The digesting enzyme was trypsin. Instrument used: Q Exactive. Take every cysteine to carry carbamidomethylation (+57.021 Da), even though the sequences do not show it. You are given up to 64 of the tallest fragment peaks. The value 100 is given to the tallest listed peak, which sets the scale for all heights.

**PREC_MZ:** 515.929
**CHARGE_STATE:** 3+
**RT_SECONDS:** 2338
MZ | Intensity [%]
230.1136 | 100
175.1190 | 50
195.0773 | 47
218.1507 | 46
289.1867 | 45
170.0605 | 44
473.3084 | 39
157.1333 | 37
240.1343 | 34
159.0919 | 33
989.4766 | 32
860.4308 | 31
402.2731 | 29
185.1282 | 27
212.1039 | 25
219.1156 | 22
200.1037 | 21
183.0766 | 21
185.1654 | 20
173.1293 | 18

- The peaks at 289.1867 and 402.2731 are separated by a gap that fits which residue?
  Gap: 113.0864 | Match: leucine or isoleucine (L/I) | Residue mass: 113.0841

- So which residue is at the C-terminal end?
  Residue: lysine (K).

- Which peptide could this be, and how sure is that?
  * TQAQKEEEEALAAK	99%

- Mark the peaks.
  157.1333 internal-AL-CO; 185.1282 internal-AL; 200.1037 internal-QA; 212.1039 b2-H2O; 218.1507 y2; 230.1136 b2; 289.1867 y3; 402.2731 y4; 473.3084 y5; 860.4308 y8; 989.4766 y9

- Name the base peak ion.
  The annotation at m/z 230.1136 is b2, which stands for the first 2 residues (TQ), charge 1+.

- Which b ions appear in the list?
  b2.

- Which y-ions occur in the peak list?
  y2, y3, y4, y5, y8 and y9.